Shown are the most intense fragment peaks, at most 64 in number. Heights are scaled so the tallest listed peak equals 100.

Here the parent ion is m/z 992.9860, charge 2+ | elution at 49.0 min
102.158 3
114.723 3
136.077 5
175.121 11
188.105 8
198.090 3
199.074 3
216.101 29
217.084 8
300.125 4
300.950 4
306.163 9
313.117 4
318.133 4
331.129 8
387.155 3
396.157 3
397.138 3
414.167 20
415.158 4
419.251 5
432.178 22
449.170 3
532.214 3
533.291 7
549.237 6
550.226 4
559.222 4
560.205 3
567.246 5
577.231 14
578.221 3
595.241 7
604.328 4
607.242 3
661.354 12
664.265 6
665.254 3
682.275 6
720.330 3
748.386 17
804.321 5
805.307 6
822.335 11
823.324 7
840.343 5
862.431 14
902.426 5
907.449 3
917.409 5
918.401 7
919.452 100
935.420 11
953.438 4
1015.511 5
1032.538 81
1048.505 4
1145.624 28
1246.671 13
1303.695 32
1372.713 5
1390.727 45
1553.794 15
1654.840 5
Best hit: NTDTYSGTIIGNSGANLMR (confidence 0.99)
Formula: C81H133N25O31S
Monoisotopic mass: 1983.9320 Da
Precursor mass error: +12.8 ppm
Explained intensity: 89%
Cleavages seen: 17 of 18
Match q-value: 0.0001
Precursor neutral mass: 1983.957 Da
Order not shown by the fragments: N1-T2
Interpreted peaks: 175.121 is y1, 306.163 is y2, 419.251 is y3, 533.291 is y4, 604.328 is y5, 661.354 is y6, 748.386 is y7, 862.431 is y8, 919.452 is y9, 1032.538 is y10, 1145.624 is y11, 1246.671 is y12, 1303.695 is y13, 1390.727 is y14, 1553.794 is y15, 1654.840 is y16, 216.101 is b2, 331.129 is b3, 432.178 is b4, 595.241 is b5, 682.275 is b6, 840.343 is b8, 953.438 is b9, 902.426 is y9-NH3, 1015.511 is y10-NH3, 1372.713 is y14-H2O, 198.090 is b2-H2O, 199.074 is b2-NH3, 313.117 is b3-H2O, 414.167 is b4-H2O, 577.231 is b5-H2O, 578.221 is b5-NH3, 664.265 is b6-H2O, 665.254 is b6-NH3, 822.335 is b8-H2O, 823.324 is b8-NH3, 935.420 is b9-H2O, 1048.505 is b10-H2O, 188.105 is a2, 567.246 is a5, 217.084 is int(TD), 300.125 is int(TDT-H2O), 318.133 is int(TDT), 136.077 is imm. Y

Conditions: Recorded for this sample: material: bacterial cells; medium: meat simulation medium; time: exponential growth phase. Proteins were cut into peptides with trypsin. Which instrument and fragmentation? Q Exactive HF-X and HCD.